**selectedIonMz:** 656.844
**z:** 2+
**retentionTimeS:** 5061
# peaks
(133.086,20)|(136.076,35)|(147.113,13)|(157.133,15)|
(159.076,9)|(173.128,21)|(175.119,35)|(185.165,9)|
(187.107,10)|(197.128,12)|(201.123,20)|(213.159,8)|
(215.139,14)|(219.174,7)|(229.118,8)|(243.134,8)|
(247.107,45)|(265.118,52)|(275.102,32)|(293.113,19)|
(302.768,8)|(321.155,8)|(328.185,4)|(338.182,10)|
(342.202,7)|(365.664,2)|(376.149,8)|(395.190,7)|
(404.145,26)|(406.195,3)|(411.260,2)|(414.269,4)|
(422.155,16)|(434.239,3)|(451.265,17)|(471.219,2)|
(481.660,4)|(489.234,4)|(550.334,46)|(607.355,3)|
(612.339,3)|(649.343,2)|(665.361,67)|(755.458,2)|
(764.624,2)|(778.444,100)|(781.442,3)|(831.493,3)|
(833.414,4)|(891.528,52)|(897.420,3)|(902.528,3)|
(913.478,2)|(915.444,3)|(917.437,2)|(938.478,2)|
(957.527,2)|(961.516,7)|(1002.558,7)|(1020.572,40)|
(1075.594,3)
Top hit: EYEILDVLYR
P(correct): 0.99
Alternatives: nothing close
Modified residues: none; Calculated monoisotopic mass: 1311.6711 Da; Precursor neutral mass: 1311.673 Da
Interpreted peaks: [(778.44, "y6"), (665.36, "y5"), (265.12, "a2"), (891.53, "y7"), (550.33, "y4"), (1020.57, "y8"), (136.08, "Y immonium"), (175.12, "y1"), (275.10, "b2-H2O"), (404.15, "b3-H2O"), (201.12, "int. LD-CO"), (293.11, "b2"), (451.27, "y3"), (422.16, "b3"), (215.14, "int. EI-CO"), (338.18, "y2"), (185.17, "int. VL-CO"), (213.16, "int. VL"), (243.13, "int. EI"), (321.16, "y2-NH3"), (229.12, "int. LD"), (1002.56, "y8-H2O"), (342.20, "int. ILD"), (328.19, "int. LDV"), (434.24, "y3-NH3"), (406.20, "int. YEI")]

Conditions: The peptides result from digestion with trypsin. Instrument of acquisition: Q Exactive.